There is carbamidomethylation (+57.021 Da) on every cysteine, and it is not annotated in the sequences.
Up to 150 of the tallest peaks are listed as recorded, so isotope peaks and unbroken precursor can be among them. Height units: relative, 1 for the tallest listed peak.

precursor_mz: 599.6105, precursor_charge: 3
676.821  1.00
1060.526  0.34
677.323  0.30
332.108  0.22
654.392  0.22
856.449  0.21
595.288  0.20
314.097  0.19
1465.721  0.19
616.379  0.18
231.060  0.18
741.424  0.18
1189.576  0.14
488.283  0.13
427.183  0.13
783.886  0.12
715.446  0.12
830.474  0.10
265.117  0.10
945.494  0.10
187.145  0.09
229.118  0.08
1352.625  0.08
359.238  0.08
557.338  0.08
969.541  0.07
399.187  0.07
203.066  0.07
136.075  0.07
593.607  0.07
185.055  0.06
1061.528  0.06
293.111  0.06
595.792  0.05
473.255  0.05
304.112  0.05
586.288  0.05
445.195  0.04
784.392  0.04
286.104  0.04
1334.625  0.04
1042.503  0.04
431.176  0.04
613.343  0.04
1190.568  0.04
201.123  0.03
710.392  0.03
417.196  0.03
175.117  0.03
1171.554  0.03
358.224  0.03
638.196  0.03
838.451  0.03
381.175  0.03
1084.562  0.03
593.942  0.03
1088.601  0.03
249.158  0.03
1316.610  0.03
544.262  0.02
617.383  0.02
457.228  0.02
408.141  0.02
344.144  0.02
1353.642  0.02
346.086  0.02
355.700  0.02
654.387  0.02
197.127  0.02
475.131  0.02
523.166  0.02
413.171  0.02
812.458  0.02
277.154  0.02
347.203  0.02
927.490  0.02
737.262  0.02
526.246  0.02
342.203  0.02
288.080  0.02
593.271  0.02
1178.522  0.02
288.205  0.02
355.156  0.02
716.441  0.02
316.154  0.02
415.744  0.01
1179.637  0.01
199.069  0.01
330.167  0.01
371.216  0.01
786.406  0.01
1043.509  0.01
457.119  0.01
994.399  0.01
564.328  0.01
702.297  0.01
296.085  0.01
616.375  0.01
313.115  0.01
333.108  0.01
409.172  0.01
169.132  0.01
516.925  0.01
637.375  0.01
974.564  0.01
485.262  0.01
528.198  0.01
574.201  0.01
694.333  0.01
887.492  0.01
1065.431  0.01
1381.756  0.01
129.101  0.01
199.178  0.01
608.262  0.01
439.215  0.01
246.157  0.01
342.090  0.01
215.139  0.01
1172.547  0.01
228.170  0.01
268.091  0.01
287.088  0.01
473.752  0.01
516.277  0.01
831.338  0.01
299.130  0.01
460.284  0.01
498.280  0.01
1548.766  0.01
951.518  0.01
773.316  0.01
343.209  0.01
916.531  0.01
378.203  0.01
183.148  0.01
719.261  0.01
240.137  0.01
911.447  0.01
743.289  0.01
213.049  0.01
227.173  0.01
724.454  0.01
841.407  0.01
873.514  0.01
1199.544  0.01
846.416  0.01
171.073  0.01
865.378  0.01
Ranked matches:
- DDTIYEDDDVKEAIR (confident, 99%)
Mods: none
Formula: C75H117N19O32
Precursor mass error: -0.9 ppm
Share of listed intensity explained: 70%
Backbone bonds with an ion: 14 of 14
Organism: Sus scrofa
Measured neutral mass: 1795.810 Da
Order taken from the database: none
Explained peaks:
y11++ 676.821
y9 1060.526
y11++ M+1 677.323
b3 332.108
y10++ 595.288
b3-H2O 314.097
y12 1465.721
y5 616.379
b2 231.060
y10 1189.576
y4 488.283
b4-H2O 427.183
y13++ 783.886
y6 715.446
y7 830.474
int YE-CO 265.117
y8 945.494
int TI-CO 187.145
y11 1352.625
y3 359.238
a2 203.066
Imm-Y 136.075
precursor-H2O+++ 593.607
y9 M+1 1061.528
int YE 293.111
y10++ M+1 595.792
y8++ 473.255
a3 304.112
y10-H2O++ 586.288
b4 445.195
y13++ M+1 784.392
y11-H2O 1334.625
y9-H2O 1042.503
a4 417.196
y1 175.117
y10-H2O 1171.554
y6++ 358.224
precursor-H2O+++ M+1 593.942
int IY-CO 249.158
y5 M+1 617.383
int YED 408.141
int DDD 346.086
int TI-H2O 197.127
int EDDD 475.131
int YEDD 523.166
y7-H2O 812.458
int IY 277.154
y8-H2O 927.490
y2 288.205
y7++ 415.744
int DTI 330.167
y9-H2O M+1 1043.509
b5 608.262
int TI 215.139
y10-H2O M+1 1172.547
int VK 228.170
y8++ M+1 473.752
y13-H2O 1548.766
int TIY 378.203
b2-H2O 213.049
y14++ 841.407

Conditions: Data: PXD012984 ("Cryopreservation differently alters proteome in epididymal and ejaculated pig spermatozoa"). Species sampled: Sus scrofa domesticus. Recorded for this sample: material: spermatozoa. The peptides come from proteins digested with trypsin. Analysis was carried out on TripleTOF 5600.